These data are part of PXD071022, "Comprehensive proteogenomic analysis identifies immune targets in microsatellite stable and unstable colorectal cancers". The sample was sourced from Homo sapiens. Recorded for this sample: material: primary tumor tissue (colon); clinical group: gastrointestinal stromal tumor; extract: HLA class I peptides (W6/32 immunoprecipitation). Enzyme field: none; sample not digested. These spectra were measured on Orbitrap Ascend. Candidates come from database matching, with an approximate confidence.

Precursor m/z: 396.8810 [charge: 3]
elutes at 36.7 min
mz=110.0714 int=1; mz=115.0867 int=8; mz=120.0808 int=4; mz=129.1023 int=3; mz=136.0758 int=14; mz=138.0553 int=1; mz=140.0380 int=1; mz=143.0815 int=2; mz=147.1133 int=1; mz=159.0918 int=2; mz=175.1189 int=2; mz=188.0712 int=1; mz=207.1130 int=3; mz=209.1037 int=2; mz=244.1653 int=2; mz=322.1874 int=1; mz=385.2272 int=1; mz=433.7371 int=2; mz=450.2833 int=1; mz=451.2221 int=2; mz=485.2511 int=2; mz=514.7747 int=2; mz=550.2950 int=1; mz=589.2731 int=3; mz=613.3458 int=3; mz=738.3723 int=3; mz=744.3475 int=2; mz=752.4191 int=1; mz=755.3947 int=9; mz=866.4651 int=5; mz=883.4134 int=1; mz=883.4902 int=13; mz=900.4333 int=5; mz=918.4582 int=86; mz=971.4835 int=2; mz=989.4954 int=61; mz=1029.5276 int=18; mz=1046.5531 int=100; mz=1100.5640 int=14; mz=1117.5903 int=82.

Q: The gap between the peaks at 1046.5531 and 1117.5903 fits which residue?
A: The interval measures 71.0372 and matches alanine (A), residue mass 71.0371.

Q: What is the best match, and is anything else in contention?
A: AAYNRYFRK
Posterior probability: 0.99
Other possibilities: none close

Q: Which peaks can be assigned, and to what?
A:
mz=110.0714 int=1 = ?; mz=115.0867 int=8 = a2; mz=120.0808 int=4 = imm. F; mz=129.1023 int=3 = y1-18; mz=136.0758 int=14 = imm. Y; mz=138.0553 int=1 = ?; mz=140.0380 int=1 = ?; mz=143.0815 int=2 = b2; mz=147.1133 int=1 = y1; mz=159.0918 int=2 = ?; mz=175.1189 int=2 = ?; mz=188.0712 int=1 = ?; mz=207.1130 int=3 = ?; mz=209.1037 int=2 = ?; mz=244.1653 int=2 = ?; mz=322.1874 int=1 = ?; mz=385.2272 int=1 = y5(2+); mz=433.7371 int=2 = y6-17(2+); mz=450.2833 int=1 = y3; mz=451.2221 int=2 = ?; mz=485.2511 int=2 = ?; mz=514.7747 int=2 = ?; mz=550.2950 int=1 = ?; mz=589.2731 int=3 = ?; mz=613.3458 int=3 = y4; mz=738.3723 int=3 = ?; mz=744.3475 int=2 = ?; mz=752.4191 int=1 = y5-17; mz=755.3947 int=9 = ?; mz=866.4651 int=5 = y6-17; mz=883.4134 int=1 = ?; mz=883.4902 int=13 = y6; mz=900.4333 int=5 = ?; mz=918.4582 int=86 = ?; mz=971.4835 int=2 = ?; mz=989.4954 int=61 = ?; mz=1029.5276 int=18 = y7-17; mz=1046.5531 int=100 = y7; mz=1100.5640 int=14 = y8-17; mz=1117.5903 int=82 = y8.

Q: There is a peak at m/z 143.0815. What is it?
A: m/z 143.0815 = b2; the first 2 residues (AA), charge 1+.

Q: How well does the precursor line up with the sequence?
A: The theoretical value, m/z 396.8806, yields a relative error of +1.0 ppm.

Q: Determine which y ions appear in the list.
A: y1, y3, y4, y5, y6, y7 and y8.

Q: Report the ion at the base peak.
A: m/z 1046.5531, ion y7, the last 7 residues (YNRYFRK), charge 1+.